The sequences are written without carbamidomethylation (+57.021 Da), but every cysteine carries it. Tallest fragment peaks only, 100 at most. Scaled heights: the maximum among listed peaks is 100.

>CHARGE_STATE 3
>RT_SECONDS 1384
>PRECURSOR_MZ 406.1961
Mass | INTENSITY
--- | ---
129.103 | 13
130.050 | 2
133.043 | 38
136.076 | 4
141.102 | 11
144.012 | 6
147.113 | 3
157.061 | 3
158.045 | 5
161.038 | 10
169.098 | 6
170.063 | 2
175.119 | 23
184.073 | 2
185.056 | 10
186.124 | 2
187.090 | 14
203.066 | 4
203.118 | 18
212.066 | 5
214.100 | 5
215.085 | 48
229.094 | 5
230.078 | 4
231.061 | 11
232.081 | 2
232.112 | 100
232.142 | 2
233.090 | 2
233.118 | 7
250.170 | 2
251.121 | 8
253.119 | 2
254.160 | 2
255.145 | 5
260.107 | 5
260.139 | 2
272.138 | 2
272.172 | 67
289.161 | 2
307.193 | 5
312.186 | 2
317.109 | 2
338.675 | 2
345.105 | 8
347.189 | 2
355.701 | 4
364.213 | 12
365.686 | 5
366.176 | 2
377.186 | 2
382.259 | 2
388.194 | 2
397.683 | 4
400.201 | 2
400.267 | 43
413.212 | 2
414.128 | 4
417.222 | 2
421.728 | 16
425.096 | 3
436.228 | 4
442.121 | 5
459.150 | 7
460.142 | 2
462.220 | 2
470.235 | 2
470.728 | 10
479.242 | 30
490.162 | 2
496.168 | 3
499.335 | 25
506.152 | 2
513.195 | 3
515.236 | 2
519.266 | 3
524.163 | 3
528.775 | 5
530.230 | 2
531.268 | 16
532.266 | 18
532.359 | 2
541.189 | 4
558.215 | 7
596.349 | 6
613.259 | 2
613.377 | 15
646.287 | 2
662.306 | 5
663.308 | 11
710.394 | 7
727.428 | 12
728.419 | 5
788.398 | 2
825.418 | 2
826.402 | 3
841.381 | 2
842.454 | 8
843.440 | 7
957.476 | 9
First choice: CVN(+0.98)DNNVKPR
Probability correct: 0.99
Mods: deamidation on N3 | Elemental formula: C48H81N17O18S | Calculated monoisotopic mass: 1215.5666 Da | Precursor mass error: -0.1 ppm | Matched intensity: 59% | Bonds covered: 9 of 9 | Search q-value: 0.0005 | Order not fixed by the main ion series: none
Fragment matches: 175.119 (y1 +R) | 272.172 (y2 +P) | 400.267 (y3 +K) | 499.335 (y4 +V) | 250.170 (y4²⁺) | 613.377 (y5 +N) | 307.193 (y5²⁺) | 727.428 (y6 +N) | 364.213 (y6²⁺) | 842.454 (y7 +D) | 421.728 (y7²⁺) | 957.476 (y8 +N(+0.98)) | 479.242 (y8²⁺) | 528.775 (y9²⁺ +V) | 260.107 (b2 +CV) | 490.162 (b4 +N(+0.98)D) | 254.160 (y2-H2O) | 255.145 (y2-NH3) | 382.259 (y3-H2O) | 596.349 (y5-NH3) | 710.394 (y6-NH3) | 355.701 (y6-NH3²⁺) | 825.418 (y7-NH3) | 413.212 (y7-NH3²⁺) | 470.235 (y8-H2O²⁺) | 470.728 (y8-NH3²⁺) | 133.043 (a1) | 232.112 (a2) | 203.066 (N(+0.98)D-CO internal) | 229.094 (NN internal) | 230.078 (DN internal) | 231.061 (N(+0.98)D internal) | 345.105 (N(+0.98)DN internal) | 459.150 (N(+0.98)DNN internal)

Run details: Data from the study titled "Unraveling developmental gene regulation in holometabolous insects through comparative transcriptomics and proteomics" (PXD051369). The biological material was derived from Bombyx mori. Recorded for this sample: material: whole animal; time: egg, freshly laid (white); stage: egg. The digest was prepared with trypsin. Run on Orbitrap Exploris 480, fragmented with HCD.